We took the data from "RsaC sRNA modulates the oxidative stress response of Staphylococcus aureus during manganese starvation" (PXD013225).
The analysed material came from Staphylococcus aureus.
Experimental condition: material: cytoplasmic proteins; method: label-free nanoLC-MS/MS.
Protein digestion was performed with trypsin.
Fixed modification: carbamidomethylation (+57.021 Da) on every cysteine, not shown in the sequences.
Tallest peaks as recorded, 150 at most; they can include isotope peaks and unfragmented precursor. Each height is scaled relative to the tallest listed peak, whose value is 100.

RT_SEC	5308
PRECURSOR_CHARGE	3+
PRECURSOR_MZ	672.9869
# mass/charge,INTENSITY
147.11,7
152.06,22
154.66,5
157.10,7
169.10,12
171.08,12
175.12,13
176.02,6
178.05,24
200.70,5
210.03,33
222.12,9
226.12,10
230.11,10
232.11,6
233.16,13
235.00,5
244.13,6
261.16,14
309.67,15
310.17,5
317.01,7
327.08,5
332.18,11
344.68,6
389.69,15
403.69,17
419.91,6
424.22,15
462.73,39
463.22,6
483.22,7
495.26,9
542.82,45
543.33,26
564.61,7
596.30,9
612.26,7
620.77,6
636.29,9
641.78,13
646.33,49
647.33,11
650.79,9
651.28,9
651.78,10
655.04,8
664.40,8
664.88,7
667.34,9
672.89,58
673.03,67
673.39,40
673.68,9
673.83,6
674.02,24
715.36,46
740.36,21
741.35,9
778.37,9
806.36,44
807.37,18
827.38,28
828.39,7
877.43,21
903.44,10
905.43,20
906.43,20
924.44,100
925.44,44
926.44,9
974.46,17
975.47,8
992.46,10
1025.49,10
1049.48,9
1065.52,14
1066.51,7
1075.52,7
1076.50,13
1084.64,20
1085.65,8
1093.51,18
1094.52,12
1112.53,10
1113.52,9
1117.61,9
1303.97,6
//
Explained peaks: 147.11 = y1 +K | 261.16 = y2 +N | 424.22 = y3 +Y | 495.26 = y4 +A | 596.30 = y5 +T | 740.36 = y7 +GS | 827.38 = y8 +S | 924.44 = y9 +P | 462.73 = y9++ | 1025.49 = y10 +T | 1112.53 = y11 +S | 646.33 = b6 | 806.36 = b7 +C | 403.69 = b7++ | 905.43 = b8 +V | 992.46 = b9 +S | 1093.51 = b10 +T | 244.13 = y2-NH3 | 974.46 = b9-H2O | 1076.50 = b10-NH3 | 778.37 = a7 | 877.43 = a8 | 1065.52 = a10 | 647.33 = b6 13C | 807.37 = b7 13C | 828.39 = y8 13C | 906.43 = b8 13C | 925.44 = y9 13C | 926.44 = y9 13C2 | 1094.52 = b10 13C
Candidate peptides:
#1 FRGDGLCVSTPSGSTAYNK: confident, 99%
Elemental formula: C85H133N25O30S
Precursor error: +0.9 ppm
Bond coverage: 12 of 18
Source protein: NAD kinase (nadK, P65776)
Location: 148-166
Organism: Staphylococcus aureus
Precursor neutral mass: 2015.939 Da